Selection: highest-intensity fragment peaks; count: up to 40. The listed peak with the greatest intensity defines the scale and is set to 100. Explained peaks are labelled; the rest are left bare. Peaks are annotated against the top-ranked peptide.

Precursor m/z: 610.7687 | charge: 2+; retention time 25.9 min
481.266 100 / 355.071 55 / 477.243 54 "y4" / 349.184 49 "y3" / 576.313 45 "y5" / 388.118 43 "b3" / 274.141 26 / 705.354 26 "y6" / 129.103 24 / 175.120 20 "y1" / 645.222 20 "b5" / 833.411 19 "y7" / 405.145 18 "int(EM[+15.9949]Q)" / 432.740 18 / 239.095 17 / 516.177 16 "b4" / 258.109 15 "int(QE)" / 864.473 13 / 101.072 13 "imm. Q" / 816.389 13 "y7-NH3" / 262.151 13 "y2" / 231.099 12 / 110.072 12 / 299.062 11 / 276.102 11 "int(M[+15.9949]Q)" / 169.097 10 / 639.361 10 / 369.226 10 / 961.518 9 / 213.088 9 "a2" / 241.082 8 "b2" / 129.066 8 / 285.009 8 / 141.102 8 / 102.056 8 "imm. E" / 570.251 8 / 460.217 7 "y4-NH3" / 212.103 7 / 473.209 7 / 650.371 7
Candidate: [-17.0265]-QEM[+15.9949]QEVQSSR
Chance of being right: 0.99
Chemical formula: C47H77N15O21S
Calculated mass: 1219.5139 Da
Precursor mass error: +7.3 ppm
Bond coverage: 8 of 9
Protein: Heterogeneous nuclear ribonucleoproteins A2/B1 (HNRNPA2B1, P22626)
Measured neutral mass: 1219.523 Da

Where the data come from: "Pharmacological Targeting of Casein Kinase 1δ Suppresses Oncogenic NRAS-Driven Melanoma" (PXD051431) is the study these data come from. Sampled organism(s): Homo sapiens. Recorded for this sample: strain: SK-MEL-103; material: cells; treatment: bait: empty vector (FLAG-S); extract: tandem affinity purification (anti-FLAG then S-protein). Digestion protease: trypsin. The measurements used Q Exactive as the mass spectrometer and HCD for fragmentation.